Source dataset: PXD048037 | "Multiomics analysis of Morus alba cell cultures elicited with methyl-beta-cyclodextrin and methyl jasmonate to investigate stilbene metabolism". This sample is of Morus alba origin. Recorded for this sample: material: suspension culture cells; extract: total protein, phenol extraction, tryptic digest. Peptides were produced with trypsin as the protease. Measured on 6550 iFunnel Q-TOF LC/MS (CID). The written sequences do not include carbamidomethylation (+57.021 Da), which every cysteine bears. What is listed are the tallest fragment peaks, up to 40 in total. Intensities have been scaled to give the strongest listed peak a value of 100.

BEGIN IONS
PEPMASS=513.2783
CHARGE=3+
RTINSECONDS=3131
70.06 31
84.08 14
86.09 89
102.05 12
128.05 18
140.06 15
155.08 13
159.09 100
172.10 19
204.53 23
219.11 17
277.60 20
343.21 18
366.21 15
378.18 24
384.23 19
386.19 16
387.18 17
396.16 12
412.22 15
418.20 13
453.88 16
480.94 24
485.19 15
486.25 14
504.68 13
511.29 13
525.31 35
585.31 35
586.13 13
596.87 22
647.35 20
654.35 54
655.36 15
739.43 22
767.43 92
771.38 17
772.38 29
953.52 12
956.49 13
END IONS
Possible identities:
1. RIPTGELWAGNPAR [90%]
Modifications: none
Formula: C68H108N22O19
Source protein: Gamma carbonic anhydrase-like 2 (L484_010119, W9QC98)
Residues: 191-204
Observed mass: 1536.813 Da
Peak labels: imm. W 159.09 | b7 767.43 | imm. L/I 86.09 | b6 654.35 | b5 525.31 | y6 585.31 | imm. P 70.06 | b7^2 384.23 | y3^2 172.10 | y3 343.21 | y7 771.38 | y7^2 386.19 | b8 953.52 | imm. E 102.05